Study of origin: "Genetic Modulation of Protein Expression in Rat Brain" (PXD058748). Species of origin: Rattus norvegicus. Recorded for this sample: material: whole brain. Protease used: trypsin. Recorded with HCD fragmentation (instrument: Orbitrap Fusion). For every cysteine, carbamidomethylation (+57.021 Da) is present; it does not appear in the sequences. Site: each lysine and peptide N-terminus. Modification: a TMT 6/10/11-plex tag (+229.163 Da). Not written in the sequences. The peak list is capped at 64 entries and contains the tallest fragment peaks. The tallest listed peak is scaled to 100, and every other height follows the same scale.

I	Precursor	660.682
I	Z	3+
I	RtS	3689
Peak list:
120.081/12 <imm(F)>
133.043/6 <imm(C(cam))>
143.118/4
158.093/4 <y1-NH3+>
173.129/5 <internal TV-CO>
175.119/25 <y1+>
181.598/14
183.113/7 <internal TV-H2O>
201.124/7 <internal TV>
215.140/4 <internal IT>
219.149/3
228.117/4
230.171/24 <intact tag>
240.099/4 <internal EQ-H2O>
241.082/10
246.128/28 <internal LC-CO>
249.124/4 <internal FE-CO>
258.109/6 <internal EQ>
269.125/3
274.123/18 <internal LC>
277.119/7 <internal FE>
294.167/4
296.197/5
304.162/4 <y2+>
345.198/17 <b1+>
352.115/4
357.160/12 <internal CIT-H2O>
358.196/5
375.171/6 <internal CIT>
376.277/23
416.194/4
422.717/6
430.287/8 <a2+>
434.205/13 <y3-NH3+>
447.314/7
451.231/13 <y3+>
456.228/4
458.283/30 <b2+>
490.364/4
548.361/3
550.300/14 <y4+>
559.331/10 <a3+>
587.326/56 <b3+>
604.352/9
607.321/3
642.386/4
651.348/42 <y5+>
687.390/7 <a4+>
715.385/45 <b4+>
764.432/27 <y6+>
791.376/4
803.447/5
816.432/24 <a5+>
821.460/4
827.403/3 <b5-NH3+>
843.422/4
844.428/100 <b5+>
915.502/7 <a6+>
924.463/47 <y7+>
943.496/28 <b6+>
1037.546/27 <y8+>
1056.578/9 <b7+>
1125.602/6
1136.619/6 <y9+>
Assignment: DLEQEVLCITVFER
Probability: 0.99
Chemical formula: C84[13C]4H143N20[15N]O28S | Intensity explained: 83% | Protein's organism: Rattus norvegicus | Measured neutral mass: 1979.024 Da | Stretches of unproven order: none